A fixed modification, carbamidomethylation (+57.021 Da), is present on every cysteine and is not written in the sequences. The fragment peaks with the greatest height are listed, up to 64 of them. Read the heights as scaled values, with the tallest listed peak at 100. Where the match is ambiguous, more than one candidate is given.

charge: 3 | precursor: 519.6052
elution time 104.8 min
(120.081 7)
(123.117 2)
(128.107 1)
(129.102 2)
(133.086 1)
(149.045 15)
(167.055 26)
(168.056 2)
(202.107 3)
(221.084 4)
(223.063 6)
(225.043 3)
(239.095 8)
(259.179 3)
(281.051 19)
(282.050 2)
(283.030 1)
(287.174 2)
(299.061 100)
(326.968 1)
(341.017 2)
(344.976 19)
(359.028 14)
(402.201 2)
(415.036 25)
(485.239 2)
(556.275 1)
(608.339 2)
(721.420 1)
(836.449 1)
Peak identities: [(608.339, "y5"), (721.420, "y6"), (836.449, "y7"), (287.174, "b2"), (402.201, "b3"), (129.102, "y1-H2O"), (485.239, "b4-H2O"), (556.275, "b5-H2O"), (259.179, "a2"), (120.081, "Imm-F")]
Proposed sequence: [+26.0157]-FLDTAFDLDAFKK
Conf.: 0.40
Alternative assignments: another sequence or form 0.60

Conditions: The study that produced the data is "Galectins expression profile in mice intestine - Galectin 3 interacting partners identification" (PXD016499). Organism of origin: Mus musculus. Sample conditions: strain: C57BL/6; material: jejunum enterocytes. Proteolysis was carried out with trypsin. For these spectra the fragmentation method was HCD.